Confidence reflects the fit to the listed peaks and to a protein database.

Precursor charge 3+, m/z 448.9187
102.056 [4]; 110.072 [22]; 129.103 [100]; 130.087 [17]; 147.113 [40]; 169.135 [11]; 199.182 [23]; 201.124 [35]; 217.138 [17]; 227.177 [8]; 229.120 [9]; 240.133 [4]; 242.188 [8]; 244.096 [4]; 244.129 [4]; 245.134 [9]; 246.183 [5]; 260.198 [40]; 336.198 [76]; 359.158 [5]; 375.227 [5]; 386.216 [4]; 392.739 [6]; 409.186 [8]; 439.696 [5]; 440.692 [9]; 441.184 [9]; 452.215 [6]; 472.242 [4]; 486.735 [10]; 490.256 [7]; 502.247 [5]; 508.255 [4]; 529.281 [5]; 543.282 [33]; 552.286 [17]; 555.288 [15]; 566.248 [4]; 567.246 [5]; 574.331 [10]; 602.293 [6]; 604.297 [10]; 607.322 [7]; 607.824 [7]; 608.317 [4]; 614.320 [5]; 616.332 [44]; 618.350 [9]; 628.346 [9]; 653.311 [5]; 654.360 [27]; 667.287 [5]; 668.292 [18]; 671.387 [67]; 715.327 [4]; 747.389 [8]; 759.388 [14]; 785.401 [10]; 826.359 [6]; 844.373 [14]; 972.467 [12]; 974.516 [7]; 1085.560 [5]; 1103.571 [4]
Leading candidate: IKENLEKDDIK
Confidence: 99%
Alternative assignments: none found
Theoretical neutral mass: 1343.7296 Da
Matched intensity: 40%
Backbone bonds with an ion: 9 of 10
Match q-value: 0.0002
Explained peaks:
102.056 [4] imm E; 110.072 [22] ?; 129.103 [100] y1-H2O; 130.087 [17] y1-NH3; 147.113 [40] y1; 169.135 [11] ?; 199.182 [23] ?; 201.124 [35] ?; 217.138 [17] ?; 227.177 [8] ?; 229.120 [9] ?; 240.133 [4] ?; 242.188 [8] b2; 244.096 [4] ?; 244.129 [4] ?; 245.134 [9] ?; 246.183 [5] ?; 260.198 [40] y2; 336.198 [76] ?; 359.158 [5] int(KDD); 375.227 [5] y3; 386.216 [4] ?; 392.739 [6] ?; 409.186 [8] ?; 439.696 [5] ?; 440.692 [9] ?; 441.184 [9] ?; 452.215 [6] ?; 472.242 [4] y4-H2O; 486.735 [10] ?; 490.256 [7] y4; 502.247 [5] ?; 508.255 [4] ?; 529.281 [5] ?; 543.282 [33] b9 2+; 552.286 [17] y9 2+; 555.288 [15] ?; 566.248 [4] ?; 567.246 [5] ?; 574.331 [10] ?; 602.293 [6] ?; 604.297 [10] ?; 607.322 [7] y10-H2O 2+; 607.824 [7] y10-NH3 2+; 608.317 [4] ?; 614.320 [5] ?; 616.332 [44] y10 2+; 618.350 [9] y5; 628.346 [9] ?; 653.311 [5] ?; 654.360 [27] ?; 667.287 [5] ?; 668.292 [18] ?; 671.387 [67] ?; 715.327 [4] ?; 747.389 [8] y6; 759.388 [14] ?; 785.401 [10] ?; 826.359 [6] ?; 844.373 [14] ?; 972.467 [12] ?; 974.516 [7] y8; 1085.560 [5] b9; 1103.571 [4] y9

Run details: Conditions of this sample: material: cells; genotype: wild type; treatment: electron donor: methanol; dose: 20 mM; medium: sulfate basal medium with cobalt and vitamin B12; time: mid-exponential phase. Cleaved with trypsin. Recorded with HCD fragmentation (instrument: Orbitrap Exploris 480).